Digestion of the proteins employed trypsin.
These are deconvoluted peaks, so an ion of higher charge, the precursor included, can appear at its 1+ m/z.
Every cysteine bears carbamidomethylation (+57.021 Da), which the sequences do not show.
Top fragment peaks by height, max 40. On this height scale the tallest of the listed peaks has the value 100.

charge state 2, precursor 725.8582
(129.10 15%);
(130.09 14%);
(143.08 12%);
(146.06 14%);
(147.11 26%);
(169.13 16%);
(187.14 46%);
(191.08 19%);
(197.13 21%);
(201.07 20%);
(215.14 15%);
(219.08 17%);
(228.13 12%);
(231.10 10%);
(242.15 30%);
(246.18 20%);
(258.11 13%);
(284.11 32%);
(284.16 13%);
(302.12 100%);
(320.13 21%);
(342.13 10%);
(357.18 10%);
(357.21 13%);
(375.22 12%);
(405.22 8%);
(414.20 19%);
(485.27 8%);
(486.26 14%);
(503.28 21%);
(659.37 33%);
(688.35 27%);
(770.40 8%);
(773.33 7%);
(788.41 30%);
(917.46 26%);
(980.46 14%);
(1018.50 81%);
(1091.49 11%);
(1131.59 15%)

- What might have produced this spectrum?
  MSTITEEGVQEVK (0.99)

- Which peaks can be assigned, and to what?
  129.10 → y1-H2O
130.09 → y1-NH3
147.11 → y1
187.14 → int TI-CO
191.08 → a2
197.13 → int TI-H2O
201.07 → b2-H2O
215.14 → int TI
219.08 → b2
228.13 → int VQ
231.10 → int TE
246.18 → y2
258.11 → int QE
302.12 → b3-H2O
320.13 → b3
357.18 → int VQE
357.21 → y3-H2O
375.22 → y3
414.20 → int EGVQ
485.27 → y4-H2O
486.26 → y4-NH3
503.28 → y4
659.37 → y6
770.40 → y7-H2O
788.41 → y7
917.46 → y8
1018.50 → y9
1131.59 → y10